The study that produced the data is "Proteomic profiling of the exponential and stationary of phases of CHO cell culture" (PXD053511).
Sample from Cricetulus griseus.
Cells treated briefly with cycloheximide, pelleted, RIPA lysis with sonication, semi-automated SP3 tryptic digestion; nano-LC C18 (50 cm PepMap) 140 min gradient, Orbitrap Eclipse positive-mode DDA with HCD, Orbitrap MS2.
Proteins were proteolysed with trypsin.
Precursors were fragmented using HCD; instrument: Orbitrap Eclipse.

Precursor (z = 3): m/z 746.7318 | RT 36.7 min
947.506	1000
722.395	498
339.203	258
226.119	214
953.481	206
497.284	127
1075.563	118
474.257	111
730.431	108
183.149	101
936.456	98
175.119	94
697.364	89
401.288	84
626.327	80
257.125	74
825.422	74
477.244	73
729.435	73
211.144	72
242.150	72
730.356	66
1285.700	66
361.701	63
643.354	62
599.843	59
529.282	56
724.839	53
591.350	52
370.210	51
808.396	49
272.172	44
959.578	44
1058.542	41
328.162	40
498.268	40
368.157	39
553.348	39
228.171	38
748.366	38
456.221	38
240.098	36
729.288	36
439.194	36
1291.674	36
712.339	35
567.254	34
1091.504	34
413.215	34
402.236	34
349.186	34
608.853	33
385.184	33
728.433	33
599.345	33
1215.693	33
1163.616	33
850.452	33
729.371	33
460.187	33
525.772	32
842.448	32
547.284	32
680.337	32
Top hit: LQQQQAQQPLQPQPQPQPR
Posterior probability: 0.99
Modified residues: none; Calculated monoisotopic mass: 2237.1665 Da; Error: +3.2 ppm; Backbone bonds with an ion: 14 of 18
Matched peaks:
y1	175.119
y2	272.172
y4	497.284
y6	722.395
y6^2+	361.701
y7	850.452
y8	947.506
y8^2+	474.257
y9	1075.563
y11	1285.700
y11^2+	643.354
b2	242.150
b3	370.210
b4	498.268
b5	626.327
b6	697.364
b7	825.422
b8	953.481
b10	1163.616
b11	1291.674
y9-17	1058.542
b6-17	680.337
b7-17	808.396
b8-17	936.456
PL-28 internal	183.149
PL internal	211.144
QP internal	226.119
QQ internal	257.125
QQA internal	328.162
QPL internal	339.203
QQQ internal	385.184
QQQA internal	456.221